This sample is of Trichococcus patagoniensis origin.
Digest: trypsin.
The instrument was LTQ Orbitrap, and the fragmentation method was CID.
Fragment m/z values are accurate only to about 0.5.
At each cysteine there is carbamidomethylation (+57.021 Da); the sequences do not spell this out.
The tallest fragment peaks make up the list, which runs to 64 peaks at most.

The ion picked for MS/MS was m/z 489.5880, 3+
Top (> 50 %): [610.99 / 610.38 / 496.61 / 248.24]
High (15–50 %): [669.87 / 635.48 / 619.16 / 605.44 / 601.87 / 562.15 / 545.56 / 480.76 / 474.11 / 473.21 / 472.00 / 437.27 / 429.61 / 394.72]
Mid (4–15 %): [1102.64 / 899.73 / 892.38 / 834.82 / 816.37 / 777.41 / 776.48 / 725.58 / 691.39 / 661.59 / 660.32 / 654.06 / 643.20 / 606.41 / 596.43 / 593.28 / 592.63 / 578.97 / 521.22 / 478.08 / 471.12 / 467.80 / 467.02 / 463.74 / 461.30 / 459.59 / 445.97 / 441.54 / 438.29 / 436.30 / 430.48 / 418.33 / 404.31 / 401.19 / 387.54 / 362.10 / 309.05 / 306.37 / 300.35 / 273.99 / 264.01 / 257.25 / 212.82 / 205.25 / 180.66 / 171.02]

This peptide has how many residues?
Number of residues: 13.

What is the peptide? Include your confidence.
KQFEDKVAGTDTK
Posterior probability: 99%

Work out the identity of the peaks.
y2 248.24
y5 521.22
y7 691.39
y8^3+ 273.99
y9^2+ 467.80
y12^2+ 669.87
b2 257.25
b3 404.31
b6 776.48
b8^2+ 474.11
b11^2+ 610.38

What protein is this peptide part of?
PTS system cellobiose-specific IIB component (C8U37_12055, A0A2T5IDC5), residues 67 to 79; it is shared, with other genes numbering 1.

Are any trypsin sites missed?
Missed cleavages: 2; C-terminal to K1 and K6.

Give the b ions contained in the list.
b2, b3, b6, b8 and b11.

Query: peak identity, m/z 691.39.
The signal at m/z 691.39 corresponds to y7, namely the last 7 residues (VAGTDTK), charge 1+.